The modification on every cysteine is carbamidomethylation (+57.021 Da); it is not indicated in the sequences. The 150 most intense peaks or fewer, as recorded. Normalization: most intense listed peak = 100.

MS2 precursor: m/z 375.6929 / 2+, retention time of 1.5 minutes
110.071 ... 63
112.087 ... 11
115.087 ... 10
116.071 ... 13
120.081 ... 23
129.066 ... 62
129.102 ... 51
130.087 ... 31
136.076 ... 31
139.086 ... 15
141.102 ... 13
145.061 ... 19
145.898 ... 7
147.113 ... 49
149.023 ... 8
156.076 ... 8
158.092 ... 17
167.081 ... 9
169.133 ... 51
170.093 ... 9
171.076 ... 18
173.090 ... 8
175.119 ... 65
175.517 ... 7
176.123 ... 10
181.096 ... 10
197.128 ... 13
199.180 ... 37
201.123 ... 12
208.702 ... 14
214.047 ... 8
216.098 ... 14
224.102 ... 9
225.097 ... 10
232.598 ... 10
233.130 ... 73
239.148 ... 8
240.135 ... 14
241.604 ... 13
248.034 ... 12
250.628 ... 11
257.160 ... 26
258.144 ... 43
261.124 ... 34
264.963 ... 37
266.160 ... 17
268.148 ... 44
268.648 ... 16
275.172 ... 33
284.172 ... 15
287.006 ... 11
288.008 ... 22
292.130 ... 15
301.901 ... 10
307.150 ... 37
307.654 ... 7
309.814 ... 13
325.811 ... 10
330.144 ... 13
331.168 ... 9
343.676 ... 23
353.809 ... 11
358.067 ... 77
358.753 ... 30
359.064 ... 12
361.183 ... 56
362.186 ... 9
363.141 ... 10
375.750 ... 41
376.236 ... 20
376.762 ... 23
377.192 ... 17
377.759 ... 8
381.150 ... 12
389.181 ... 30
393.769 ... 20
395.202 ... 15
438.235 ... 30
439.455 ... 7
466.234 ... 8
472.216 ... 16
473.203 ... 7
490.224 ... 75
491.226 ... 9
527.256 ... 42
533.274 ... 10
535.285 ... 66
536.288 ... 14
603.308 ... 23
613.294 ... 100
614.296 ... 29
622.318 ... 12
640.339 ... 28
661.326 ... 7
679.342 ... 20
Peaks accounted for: 147.11: y1 +K | 275.17: y2 +Q | 438.24: y3 +Y | 535.29: y4 +P | 268.15: y4++ | 622.32: y5 +S | 679.34: y6 +G | 129.07: b2 +AG | 216.10: b3 +S | 129.10: y1-H2O | 130.09: y1-NH3 | 257.16: y2-H2O | 258.14: y2-NH3 | 661.33: y6-H2O | 331.17: y6-H2O++ | 389.18: int(PYQ) | 136.08: imm. Y | 268.65: y4++ isotope | 536.29: y4 isotope
Putative peptide: AGSPYQK (0.99)
PTMs: none; Molecular formula: C33H51N9O11; Monoisotopic mass: 749.3708 Da; Intensity explained: 27%; Bond coverage: 6 of 6; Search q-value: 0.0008; Neutral mass: 749.371 Da; Residues the ladder does not order: none

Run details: Proteins were digested with trypsin. These are HCD spectra acquired on Q Exactive.